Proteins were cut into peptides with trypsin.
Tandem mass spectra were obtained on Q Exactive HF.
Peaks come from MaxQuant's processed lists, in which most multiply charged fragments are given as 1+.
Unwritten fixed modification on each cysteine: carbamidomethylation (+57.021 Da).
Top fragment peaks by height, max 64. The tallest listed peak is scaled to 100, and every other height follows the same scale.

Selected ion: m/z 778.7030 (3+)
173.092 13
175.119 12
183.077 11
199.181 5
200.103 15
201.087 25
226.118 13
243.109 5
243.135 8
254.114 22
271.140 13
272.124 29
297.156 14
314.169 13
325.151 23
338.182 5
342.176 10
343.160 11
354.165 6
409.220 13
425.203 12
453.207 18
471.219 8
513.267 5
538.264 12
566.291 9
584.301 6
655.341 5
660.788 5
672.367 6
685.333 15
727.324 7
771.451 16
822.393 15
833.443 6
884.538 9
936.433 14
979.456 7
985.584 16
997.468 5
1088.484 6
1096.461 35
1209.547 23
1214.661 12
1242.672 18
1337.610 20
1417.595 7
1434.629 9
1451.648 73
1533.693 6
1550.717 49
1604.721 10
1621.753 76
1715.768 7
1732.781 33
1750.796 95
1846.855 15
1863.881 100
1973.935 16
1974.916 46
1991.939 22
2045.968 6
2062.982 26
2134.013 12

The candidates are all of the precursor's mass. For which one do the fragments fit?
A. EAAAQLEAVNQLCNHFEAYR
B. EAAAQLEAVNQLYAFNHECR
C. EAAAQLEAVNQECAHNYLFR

Candidate A. Compare the matched b and y ions: 23 for A, 17 for B and 16 for C.

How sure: 99%
Annotation: 1863.881: y15 | 1750.796: y14 | 1621.753: y13 | 1451.648: y11 | 1550.717: y12 | 1974.916: y16-NH3 | 1096.461: y8 | 1732.781: y14-H2O | 272.124: b3 | 2062.982: y17 | 201.087: b2 | 1209.547: y9 | 325.151: b4-H2O | 1991.939: y16 | 254.114: b3-H2O | 1337.610: y10 | 453.207: b5-H2O | 1973.935: y16-H2O | 1846.855: y15-NH3 | 200.103: AQ internal | 822.393: y6 | 685.333: y5 | 936.433: y7 | 173.092: a2 | 409.220: y3 | 271.140: AAQ internal | 314.169: LEA internal | 538.264: y4 | 2134.013: y18 | 175.119: y1 | 183.077: b2-H2O | 343.160: b4 | 342.176: VNQ internal | 1604.721: y13-NH3 | 566.291: b6-H2O | 1434.629: y11-NH3 | 471.219: b5 | 243.135: LE internal | 584.301: b6 | 2045.968: y17-NH3 | 1533.693: y12-NH3 | 243.109: NQ internal | 338.182: y2 | 660.788: y10-NH3^2+